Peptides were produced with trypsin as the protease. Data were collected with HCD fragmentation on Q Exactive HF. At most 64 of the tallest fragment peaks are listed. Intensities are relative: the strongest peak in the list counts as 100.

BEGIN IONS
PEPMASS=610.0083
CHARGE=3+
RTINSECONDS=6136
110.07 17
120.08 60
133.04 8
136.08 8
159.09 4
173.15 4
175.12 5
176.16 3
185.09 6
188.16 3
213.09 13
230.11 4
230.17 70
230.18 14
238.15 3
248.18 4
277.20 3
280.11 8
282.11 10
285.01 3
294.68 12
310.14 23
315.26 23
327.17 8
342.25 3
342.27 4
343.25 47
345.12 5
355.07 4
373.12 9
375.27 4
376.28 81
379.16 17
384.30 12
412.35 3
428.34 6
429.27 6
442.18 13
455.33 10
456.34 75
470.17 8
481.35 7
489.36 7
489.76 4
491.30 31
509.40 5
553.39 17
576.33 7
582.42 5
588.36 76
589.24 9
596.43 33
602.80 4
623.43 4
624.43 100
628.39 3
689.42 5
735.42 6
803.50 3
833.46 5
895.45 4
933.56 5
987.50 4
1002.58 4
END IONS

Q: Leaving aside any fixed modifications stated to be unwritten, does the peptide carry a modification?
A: Yes. To be listed: a TMT 6/10/11-plex tag on the N-terminus, carbamidomethylation on C8 and a TMT 6/10/11-plex tag on K12.

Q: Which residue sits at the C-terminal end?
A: K (lysine).

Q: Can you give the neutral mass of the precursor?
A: Result 1827.003 Da; calc: (m/z − 1.00728) × 3.

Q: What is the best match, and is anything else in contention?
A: [TMT6plex]-ILPAPPDC[Carbamidomethyl]FPDK[TMT6plex] (prob. 99%)

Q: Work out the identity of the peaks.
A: 120.08 (imm F); 133.04 (imm C(cam)); 185.09 (internal-PD-CO); 213.09 (internal-PD); 230.17 (cleaved tag); 294.68 (y3²⁺); 310.14 (internal-PPD); 315.26 (a1); 343.25 (b1); 373.12 (internal-PDC[Carbamidomethyl]); 376.28 (y1); 428.34 (a2); 456.34 (b2); 470.17 (internal-PPDC[Carbamidomethyl]); 491.30 (y2); 553.39 (b3); 588.36 (y3); 596.43 (a4); 602.80 (y8²⁺); 624.43 (b4); 735.42 (y4); 895.45 (y5); 933.56 (b7)

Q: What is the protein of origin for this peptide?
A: Filamin-C (FLNC, Q14315), residues 658 to 669.

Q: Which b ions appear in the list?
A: b1, b2, b3, b4 and b7.

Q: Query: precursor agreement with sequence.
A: Theory gives m/z 610.0075; the error is then +1.3 ppm.